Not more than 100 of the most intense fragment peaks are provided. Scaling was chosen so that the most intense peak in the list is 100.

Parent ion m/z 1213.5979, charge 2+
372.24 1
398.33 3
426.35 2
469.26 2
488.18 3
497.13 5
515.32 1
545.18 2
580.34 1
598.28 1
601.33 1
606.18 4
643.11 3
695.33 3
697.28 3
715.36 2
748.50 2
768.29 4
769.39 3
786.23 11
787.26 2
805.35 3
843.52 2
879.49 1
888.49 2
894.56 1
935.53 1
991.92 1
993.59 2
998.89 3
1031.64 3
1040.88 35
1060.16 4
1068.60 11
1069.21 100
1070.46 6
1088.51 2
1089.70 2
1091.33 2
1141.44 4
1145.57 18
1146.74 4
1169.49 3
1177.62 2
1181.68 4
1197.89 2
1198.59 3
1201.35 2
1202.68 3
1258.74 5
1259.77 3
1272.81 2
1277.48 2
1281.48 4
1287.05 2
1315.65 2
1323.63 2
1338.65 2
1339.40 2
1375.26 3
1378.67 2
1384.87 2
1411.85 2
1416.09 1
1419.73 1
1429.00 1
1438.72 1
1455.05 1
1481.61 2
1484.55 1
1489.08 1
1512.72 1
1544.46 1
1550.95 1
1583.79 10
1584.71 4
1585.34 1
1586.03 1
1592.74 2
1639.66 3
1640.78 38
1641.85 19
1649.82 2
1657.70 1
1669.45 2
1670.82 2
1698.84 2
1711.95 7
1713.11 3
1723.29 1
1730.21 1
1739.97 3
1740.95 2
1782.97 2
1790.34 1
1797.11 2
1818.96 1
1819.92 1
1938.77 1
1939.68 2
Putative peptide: unidentified

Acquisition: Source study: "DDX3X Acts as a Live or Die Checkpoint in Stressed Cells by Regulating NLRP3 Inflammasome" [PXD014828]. The sample was prepared from Mus musculus. The sample: material: bone marrow-derived macrophages; extract: antibody immunoprecipitate, in-gel trypsin/LysC digest. Proteins were cut into peptides with trypsin. The spectra were recorded on Q Exactive. Fragment m/z values are accurate only to about 0.5.